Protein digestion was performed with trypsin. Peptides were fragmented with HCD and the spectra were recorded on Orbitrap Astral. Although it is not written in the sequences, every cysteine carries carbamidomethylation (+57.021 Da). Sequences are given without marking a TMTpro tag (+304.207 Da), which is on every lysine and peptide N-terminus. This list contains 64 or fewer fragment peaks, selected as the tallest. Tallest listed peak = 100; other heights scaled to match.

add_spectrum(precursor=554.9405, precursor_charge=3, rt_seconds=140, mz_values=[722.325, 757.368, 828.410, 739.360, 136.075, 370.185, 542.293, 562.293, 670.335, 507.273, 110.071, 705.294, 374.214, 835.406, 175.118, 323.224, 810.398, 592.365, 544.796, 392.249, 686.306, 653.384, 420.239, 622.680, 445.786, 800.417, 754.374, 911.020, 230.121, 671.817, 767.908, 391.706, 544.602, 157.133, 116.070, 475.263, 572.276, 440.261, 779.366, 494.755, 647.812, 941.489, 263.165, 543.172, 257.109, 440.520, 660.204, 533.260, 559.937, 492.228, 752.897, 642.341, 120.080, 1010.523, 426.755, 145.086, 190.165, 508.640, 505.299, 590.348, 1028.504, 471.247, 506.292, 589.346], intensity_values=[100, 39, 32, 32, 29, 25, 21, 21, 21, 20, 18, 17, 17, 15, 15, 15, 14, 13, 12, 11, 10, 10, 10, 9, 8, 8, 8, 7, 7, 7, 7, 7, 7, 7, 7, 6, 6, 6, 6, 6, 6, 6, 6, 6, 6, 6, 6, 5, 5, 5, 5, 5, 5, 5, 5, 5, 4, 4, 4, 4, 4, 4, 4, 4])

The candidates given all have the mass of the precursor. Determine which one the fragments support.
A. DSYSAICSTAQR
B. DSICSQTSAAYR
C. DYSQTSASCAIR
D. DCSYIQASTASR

(A)
b and y ions with a match: 12 for A, 3 for B, 3 for C and 2 for D.

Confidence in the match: 0.99
Fragment ions:
136.075  imm(Y)
175.118  y1
374.214  y3
392.249  a1
420.239  b1
475.263  y4
507.273  b2
562.293  y5
642.341  a3
670.335  b3
705.294  y6-NH3
722.325  y6
739.360  b4-H2O
757.368  b4
810.398  b5-H2O
828.410  b5
835.406  y7
941.489  b6